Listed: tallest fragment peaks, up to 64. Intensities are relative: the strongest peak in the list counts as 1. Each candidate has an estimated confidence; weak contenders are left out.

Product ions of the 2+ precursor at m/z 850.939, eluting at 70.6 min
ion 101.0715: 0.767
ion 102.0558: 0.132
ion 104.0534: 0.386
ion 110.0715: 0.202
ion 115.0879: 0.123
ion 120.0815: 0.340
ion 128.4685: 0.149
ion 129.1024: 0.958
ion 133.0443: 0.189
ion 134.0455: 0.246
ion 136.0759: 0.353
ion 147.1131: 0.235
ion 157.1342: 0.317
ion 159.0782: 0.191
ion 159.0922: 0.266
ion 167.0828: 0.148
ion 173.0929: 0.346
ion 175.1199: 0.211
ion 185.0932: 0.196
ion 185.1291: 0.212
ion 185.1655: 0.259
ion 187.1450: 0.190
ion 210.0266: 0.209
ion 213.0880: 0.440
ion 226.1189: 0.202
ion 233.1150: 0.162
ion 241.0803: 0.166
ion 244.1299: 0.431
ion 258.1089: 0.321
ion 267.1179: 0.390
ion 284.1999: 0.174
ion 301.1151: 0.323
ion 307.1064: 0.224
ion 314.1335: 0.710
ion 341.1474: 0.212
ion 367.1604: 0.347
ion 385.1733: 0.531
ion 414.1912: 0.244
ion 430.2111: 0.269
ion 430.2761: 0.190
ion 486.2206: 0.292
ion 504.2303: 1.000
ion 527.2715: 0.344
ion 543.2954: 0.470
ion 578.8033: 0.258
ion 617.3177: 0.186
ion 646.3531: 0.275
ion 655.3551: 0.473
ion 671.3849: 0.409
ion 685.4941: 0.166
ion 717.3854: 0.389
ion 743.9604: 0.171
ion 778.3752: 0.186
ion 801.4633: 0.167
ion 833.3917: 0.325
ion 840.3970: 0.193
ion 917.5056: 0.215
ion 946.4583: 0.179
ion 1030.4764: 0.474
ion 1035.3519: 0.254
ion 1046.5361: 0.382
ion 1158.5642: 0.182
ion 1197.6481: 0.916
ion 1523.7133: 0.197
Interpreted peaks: y5 (504.2303) | y6 (617.3177) | y11 (1030.4764) | y12 (1158.5642) | b2 (244.1299) | b3 (430.2111) | b4 (543.2954) | b5 (671.3849) | b11 (1197.6481) | y1-H2O (102.0558) | y2-H2O (173.0929) | y5-H2O (486.2206) | b2-H2O (226.1189) | internal-PDT (314.1335) | internal-PDTA (385.1733) | M immonium (104.0534) | W immonium (159.0922)
Sequences that fit: {"DKWLKPGGAMLPDTAT": "probable"}
Modifications: none; Intensity explained: 36%; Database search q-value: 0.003; Specificity: one end was not made by the enzyme

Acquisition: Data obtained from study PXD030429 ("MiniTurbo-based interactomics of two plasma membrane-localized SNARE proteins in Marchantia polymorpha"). Taxonomy: Marchantia polymorpha. The study sets up miniTurbo-based proximity biotin labelling in the liverwort Marchantia polymorpha, using the plasma membrane SNARE proteins MpSYP12A and MpSYP13B as baits. Streptavidin pulldowns are compared with a Myc co-immunoprecipitation approach to identify candidate interactors of each SNARE. Proteins were digested with trypsin. Acquisition: HCD on Q Exactive.